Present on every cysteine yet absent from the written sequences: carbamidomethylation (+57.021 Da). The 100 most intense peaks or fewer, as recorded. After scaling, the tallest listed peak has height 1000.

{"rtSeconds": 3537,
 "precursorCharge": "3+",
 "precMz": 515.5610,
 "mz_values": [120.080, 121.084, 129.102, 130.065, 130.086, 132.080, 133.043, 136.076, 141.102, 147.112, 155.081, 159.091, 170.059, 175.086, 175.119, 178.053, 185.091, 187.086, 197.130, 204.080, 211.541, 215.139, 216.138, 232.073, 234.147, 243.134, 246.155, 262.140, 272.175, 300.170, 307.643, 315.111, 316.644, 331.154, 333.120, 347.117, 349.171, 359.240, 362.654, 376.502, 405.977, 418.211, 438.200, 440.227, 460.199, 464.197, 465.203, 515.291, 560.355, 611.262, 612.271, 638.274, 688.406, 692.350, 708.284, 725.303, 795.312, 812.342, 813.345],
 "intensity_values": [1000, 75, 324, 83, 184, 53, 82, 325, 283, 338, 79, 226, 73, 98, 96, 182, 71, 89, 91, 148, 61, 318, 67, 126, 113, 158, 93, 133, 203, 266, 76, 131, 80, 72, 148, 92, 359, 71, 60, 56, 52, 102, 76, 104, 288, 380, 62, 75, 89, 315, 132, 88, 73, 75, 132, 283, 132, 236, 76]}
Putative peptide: LWCATTSNFDSDK [very high]
Intensity explained: 63%; Cleavages seen: 9 of 12; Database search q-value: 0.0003; Neutral mass: 1543.661 Da; Order not fixed by the main ion series: L1-W2, A4-T6
Annotated peaks:
imm. F	120.080
imm. F M+1	121.084
y1-H2O	129.102
y1-NH3	130.086
imm. C(cam)	133.043
y1	147.112
imm. W	159.091
CA-CO internal	204.080
CA internal	232.073
y2	262.140
a2	272.175
b2	300.170
CAT-H2O internal	315.111
CAT internal	333.120
WC internal	347.117
y3	349.171
b3	460.199
y4	464.197
y4 M+1	465.203
y5	611.262
y5 M+1	612.271
y6-NH3	708.284
y6	725.303
y7-NH3	795.312
y7	812.342
y7 M+1	813.345

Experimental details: Source organism: Homo sapiens. Conditions of this sample: material: L-PRF conditioned medium; extract: conditioned medium, 3 kDa ultrafiltration. Enzyme used for proteolysis: trypsin. Note that the data were acquired on LTQ Orbitrap Elite with HCD fragmentation.